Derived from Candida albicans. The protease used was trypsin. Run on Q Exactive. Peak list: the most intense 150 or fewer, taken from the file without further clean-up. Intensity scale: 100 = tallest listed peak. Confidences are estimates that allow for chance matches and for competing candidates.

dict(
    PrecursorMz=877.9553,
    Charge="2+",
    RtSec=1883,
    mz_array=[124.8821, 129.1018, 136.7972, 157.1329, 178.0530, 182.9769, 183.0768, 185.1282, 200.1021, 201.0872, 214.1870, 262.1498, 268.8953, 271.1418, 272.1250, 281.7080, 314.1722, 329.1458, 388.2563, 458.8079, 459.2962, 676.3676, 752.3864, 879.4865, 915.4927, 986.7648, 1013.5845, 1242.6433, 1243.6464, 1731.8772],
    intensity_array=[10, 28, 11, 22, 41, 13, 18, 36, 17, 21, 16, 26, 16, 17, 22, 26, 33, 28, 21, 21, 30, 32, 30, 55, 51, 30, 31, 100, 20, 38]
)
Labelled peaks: 388.2563 is y(3), 459.2962 is y(4), 915.4927 is y(8), 1242.6433 is y(11), 185.1282 is b(2), 314.1722 is b(3), 129.1018 is y(1)-H2O, 157.1329 is a(2), 271.1418 is internal AQA, 272.1250 is internal AEA, 329.1458 is internal EAQ, 1243.6464 is y(11) 13C
What it could be: {"IAEAQAQQAQQEALQK": "90%"}
PTMs: none
Precursor error: +0.1 ppm
Bonds covered: 6 of 15
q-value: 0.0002
Residues the ladder does not order: I1-A2, A4-Q5, A6-Q8, A9-E12, L14-K16